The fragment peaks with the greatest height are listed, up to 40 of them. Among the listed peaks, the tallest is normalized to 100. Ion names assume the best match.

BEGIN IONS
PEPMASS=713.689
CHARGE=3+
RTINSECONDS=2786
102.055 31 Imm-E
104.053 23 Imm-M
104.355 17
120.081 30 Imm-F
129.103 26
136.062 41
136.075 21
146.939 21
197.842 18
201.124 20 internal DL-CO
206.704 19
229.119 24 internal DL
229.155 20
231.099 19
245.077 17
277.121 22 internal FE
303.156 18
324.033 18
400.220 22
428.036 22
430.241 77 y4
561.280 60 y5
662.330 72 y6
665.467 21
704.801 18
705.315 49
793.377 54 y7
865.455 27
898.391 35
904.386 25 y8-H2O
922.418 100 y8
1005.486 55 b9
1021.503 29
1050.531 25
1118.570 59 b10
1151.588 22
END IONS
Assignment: AKFEELTADLVEMTMGPTR, 0.90
Modifications: none | Calculated mass: 2138.0388 Da | Cleavages seen: 7 of 18

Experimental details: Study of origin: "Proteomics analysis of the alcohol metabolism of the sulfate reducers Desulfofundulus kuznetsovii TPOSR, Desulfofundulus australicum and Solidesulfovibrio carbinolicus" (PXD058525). Experimental condition: organism: Desulfofundulus kuznetsovii; strain: TPOSR; material: cells; genotype: wild type; treatment: electron donor: butanol; dose: 5 mM; medium: sulfate basal medium with cobalt and vitamin B12; time: mid-exponential phase; setting: 55 °C. The peptides come from proteins digested with trypsin. The measurements used Orbitrap Exploris 480 as the mass spectrometer and HCD for fragmentation.